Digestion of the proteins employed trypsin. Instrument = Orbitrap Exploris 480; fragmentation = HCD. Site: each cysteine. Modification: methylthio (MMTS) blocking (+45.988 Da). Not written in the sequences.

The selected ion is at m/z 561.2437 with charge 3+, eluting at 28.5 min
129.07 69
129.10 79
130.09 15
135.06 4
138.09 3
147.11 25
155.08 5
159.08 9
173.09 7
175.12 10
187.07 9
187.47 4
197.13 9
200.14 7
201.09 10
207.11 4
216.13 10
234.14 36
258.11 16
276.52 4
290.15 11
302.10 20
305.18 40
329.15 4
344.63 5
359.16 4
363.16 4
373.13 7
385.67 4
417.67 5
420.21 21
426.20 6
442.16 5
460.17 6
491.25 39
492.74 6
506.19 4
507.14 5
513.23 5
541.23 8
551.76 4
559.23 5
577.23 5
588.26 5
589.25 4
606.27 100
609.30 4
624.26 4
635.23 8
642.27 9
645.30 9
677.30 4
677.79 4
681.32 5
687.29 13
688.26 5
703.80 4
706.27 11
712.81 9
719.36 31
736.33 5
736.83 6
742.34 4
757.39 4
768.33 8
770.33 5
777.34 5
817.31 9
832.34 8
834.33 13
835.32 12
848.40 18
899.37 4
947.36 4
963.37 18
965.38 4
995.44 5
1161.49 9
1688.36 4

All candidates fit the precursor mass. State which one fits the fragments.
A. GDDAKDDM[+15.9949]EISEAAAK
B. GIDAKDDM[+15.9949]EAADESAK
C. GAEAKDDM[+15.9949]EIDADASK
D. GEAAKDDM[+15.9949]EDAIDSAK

Result: C, GAEAKDDM[+15.9949]EIDADASK.

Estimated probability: 99%
Explained peaks:
- 606.27: y6+
- 129.10: y1-H2O+
- 129.07: b2+
- 305.18: y3+
- 491.25: y5+
- 234.14: y2+
- 719.36: y7+
- 147.11: y1+
- 420.21: y4+
- 302.10: internal-DAD
- 848.40: y8+
- 963.37: b9+
- 258.11: b3+
- 130.09: y1-NH3+
- 687.29: b7+
- 834.33: b8+
- 216.13: y2-H2O+
- 201.09: internal-AE
- 712.81: y13++
- 159.08: internal-AS
- 817.31: b8-NH3+
- 645.30: y12-CH4SO++
- 187.07: internal-DA
- 1161.49: y11-CH4SO+
- 768.33: y14-H2O++
- 373.13: internal-DADA
- 173.09: internal-AE-CO
- 200.14: internal-AK
- 507.14: internal-DDM[+15.9949]E
- 770.33: b8-CH4SO+
- 588.26: y6-H2O+
- 777.34: y14++
- 995.44: y9+
- 417.67: b8++
- 677.79: y12++ isotope
- 899.37: b9-CH4SO+
- 506.19: internal-KDDM[+15.9949]
- 589.25: y6-NH3+
- 329.15: b4+
- 677.30: y12++
- 703.80: y13-H2O++
- 359.16: internal-KDD